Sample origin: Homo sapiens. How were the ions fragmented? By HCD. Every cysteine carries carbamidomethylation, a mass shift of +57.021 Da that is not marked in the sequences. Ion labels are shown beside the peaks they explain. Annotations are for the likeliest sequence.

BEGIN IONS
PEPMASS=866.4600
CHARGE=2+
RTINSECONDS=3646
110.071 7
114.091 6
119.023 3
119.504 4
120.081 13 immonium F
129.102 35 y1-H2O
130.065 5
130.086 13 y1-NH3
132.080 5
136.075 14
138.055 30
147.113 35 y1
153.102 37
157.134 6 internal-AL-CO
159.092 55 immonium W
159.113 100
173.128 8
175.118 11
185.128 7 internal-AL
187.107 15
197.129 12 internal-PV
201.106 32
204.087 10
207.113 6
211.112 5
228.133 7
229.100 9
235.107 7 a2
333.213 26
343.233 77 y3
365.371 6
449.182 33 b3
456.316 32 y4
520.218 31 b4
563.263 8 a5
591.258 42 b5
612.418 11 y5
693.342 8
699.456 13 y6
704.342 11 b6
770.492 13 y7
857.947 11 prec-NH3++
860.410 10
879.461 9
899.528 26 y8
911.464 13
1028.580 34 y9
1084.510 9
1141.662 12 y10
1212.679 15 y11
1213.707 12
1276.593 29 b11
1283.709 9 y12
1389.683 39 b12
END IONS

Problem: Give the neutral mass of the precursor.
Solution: 1730.905 Da, obtained as 2 × (m/z − 1.00728).

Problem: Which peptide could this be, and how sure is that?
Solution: DFWAALEEASRLPVK - strong

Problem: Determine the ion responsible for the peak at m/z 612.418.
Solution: You are looking at y5 at m/z 612.418, which corresponds to the last 5 residues (RLPVK), charge 1+.

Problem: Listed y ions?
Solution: y1, y3, y4, y5, y6, y7, y8, y9, y10, y11 and y12.

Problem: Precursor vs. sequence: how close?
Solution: Since the calculated m/z is 866.4569, the error works out to +3.6 ppm.